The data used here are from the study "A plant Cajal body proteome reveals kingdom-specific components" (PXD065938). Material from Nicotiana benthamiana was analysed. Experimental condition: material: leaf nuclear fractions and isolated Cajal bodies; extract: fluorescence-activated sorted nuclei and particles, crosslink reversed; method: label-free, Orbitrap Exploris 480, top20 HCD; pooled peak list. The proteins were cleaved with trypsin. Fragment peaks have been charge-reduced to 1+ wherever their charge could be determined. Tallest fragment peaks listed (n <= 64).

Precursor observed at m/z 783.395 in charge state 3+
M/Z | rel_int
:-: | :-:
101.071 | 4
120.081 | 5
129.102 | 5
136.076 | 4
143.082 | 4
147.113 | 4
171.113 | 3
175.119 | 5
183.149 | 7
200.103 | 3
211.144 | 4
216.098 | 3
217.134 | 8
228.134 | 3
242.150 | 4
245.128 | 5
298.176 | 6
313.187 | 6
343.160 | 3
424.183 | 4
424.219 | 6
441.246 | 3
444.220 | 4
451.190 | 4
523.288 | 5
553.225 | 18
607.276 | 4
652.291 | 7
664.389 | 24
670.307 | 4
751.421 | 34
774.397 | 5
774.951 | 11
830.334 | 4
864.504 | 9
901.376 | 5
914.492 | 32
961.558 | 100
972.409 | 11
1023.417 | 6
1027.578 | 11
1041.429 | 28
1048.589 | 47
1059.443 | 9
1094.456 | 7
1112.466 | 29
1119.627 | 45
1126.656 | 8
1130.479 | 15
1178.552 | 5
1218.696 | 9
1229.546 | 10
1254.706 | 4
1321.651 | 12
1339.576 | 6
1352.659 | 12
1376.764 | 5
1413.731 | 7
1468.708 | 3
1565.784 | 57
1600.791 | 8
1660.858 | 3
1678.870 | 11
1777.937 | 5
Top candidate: EPTNEVC[Carbamidomethyl]AASAVASPISPLAHAR
Certainty: very high
Other contenders: none
Formula: C99H162N30O34S; Bonds covered: 14 of 22; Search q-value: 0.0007; Protein: Nuclear pore complex protein Nup155a (NbNup155a, W6JLG5); Residues whose order the peaks leave open: E1-E5, P18-A22
Marked peaks:
961.558,y9
1048.589,y10
1119.627,y11
751.421,y7
1112.466,b11-H2O
1041.429,b10-H2O
664.389,y6
553.225,b5-H2O
1130.479,b11
1678.870,y17
972.409,b9
1229.546,b12
864.504,y8
1218.696,y12
1059.443,b10
652.291,b6-H2O
183.149,internal-PI-CO
298.176,internal-SPI
901.376,b8
175.119,y1
1777.937,y18
1376.764,y14
830.334,b7
424.183,b4-H2O
211.144,internal-PI
242.150,internal-AVA
670.307,b6
143.082,internal-AA
171.113,internal-AV
343.160,internal-NEV
1660.858,y17-H2O
216.098,internal-TN